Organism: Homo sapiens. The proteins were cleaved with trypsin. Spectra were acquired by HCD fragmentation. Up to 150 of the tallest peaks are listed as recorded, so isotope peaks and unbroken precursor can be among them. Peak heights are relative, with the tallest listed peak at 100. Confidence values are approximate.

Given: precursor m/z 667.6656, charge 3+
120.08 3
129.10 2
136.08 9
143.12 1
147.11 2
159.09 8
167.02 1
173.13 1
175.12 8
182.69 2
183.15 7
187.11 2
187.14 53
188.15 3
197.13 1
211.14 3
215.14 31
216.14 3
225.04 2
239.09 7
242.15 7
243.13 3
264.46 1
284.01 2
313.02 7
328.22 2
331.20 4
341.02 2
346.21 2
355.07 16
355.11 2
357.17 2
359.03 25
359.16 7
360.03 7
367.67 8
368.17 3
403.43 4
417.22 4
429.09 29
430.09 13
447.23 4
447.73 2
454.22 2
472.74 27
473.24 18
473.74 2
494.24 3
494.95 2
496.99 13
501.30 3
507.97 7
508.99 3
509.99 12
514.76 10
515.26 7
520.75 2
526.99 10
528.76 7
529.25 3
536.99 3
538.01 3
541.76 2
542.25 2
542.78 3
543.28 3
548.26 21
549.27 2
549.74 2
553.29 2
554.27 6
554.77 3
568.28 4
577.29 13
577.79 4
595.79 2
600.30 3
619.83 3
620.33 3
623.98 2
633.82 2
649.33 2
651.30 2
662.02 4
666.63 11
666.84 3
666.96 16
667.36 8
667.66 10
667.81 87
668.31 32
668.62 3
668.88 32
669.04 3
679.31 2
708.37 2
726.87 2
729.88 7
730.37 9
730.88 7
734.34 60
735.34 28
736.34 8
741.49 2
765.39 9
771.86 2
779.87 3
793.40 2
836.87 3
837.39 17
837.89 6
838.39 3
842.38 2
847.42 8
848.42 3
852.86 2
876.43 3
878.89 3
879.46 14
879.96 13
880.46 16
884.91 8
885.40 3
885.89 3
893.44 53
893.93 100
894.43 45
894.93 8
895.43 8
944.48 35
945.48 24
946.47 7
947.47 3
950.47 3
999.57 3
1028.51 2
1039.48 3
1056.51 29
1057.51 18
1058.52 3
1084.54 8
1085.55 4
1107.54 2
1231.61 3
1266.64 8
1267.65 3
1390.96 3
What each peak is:
175.12: y1+
417.22: y3+
548.26: y4+
734.34: y5+
367.67: y5++
847.42: y6+
944.48: y7+
472.74: y7++
1107.54: y8+
554.27: y8++
836.87: y13++
215.14: b2+
328.22: b3+
708.37: b6+
765.39: b7+
893.44: b8+
447.23: b8++
1056.51: b9+
528.76: b9++
577.29: b10++
1266.64: b11+
633.82: b11++
726.87: b12++
359.16: y5-NH3++
884.91: y14-NH3++
197.13: b2-H2O+
553.29: b5-H2O+
876.43: b8-NH3+
1039.48: b9-NH3+
568.28: b10-H2O++
187.14: a2+
1028.51: a9+
183.15: PI-CO internal
211.14: PI internal
357.17: LDQ internal
494.24: LDQH internal
136.08: imm(Y)
159.09: imm(W)
188.15: a2+ M+1
216.14: b2+ M+1
368.17: y5++ M+1
447.73: b8++ M+1
473.24: y7++ M+1
473.74: y7++ M+2
549.27: y4+ M+1
554.77: y8++ M+1
577.79: b10++ M+1
735.34: y5+ M+1
848.42: y6+ M+1
894.43: b8+ M+1
895.43: b8+ M+2
945.48: y7+ M+1
1057.51: b9+ M+1
1058.52: b9+ M+2
1267.65: b11+ M+1
First choice: TLLDQHGQYPIWMNQR via the M+1 peak
Confidence in the match: probable, 90%
Modified residues: none
Intensity explained: 47%
Bonds covered: 11 of 15
Species: Homo sapiens
Measured neutral mass: 1999.975 Da (M+1 peak)